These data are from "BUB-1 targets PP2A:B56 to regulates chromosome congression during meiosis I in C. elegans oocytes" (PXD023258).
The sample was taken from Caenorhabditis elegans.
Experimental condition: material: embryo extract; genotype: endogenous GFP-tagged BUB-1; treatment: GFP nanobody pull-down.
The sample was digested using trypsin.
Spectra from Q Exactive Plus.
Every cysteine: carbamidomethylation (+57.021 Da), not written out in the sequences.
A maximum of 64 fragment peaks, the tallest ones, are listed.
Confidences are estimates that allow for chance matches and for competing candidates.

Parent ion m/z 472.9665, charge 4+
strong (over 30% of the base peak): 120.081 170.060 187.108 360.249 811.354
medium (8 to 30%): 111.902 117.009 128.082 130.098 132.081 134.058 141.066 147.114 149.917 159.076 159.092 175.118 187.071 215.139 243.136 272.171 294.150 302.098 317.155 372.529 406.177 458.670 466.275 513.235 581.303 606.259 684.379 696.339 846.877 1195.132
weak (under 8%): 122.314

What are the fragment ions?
[(147.11, "y1+"), (466.28, "y3+"), (581.30, "y4+"), (696.34, "y5+"), (811.35, "y6+"), (406.18, "y6++"), (513.24, "y8++"), (606.26, "y10++"), (302.10, "int. GED"), (120.08, "immonium F"), (159.09, "immonium W")]

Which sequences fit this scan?
WKDTFGEDVDDDYRK
How sure: almost certain

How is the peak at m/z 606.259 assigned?
For m/z 606.259, the assignment is y10++: the last 10 residues (GEDVDDDYRK), charge 2+.

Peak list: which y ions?
y1, y3, y4, y5, y6, y8 and y10.